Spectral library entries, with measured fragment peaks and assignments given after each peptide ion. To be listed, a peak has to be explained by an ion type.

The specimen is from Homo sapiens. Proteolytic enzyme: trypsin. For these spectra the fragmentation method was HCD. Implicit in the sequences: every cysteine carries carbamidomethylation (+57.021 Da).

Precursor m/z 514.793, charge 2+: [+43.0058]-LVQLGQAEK
101.071/18 <imm Q>,
129.102/100 <a1+>,
130.086/10 <y1-NH3+>,
147.113/22 <y1+>,
157.097/97 <b1+>,
186.087/16 <internal-GQ>,
214.155/10 <internal-QL-CO>,
228.134/24 <internal-VQ>,
242.150/6 <internal-QL>,
256.165/25 <b2+>,
257.124/10 <internal-GQA>,
258.145/13 <y2-H2O+>,
276.156/14 <y2+>,
299.172/18 <internal-QLG>,
341.219/10 <internal-VQL>,
347.192/32 <y3+>,
378.206/28 <y7-H2O++>,
384.224/7 <b3+>,
386.166/6 <internal-GQAE>,
475.252/6 <y4+>,
532.273/75 <y5+>,
645.357/66 <y6+>,
755.406/17 <y7-H2O+>,
756.390/59 <y7-NH3+>,
773.416/36 <y7+>,
872.485/28 <y8+>
Confidence: 0.99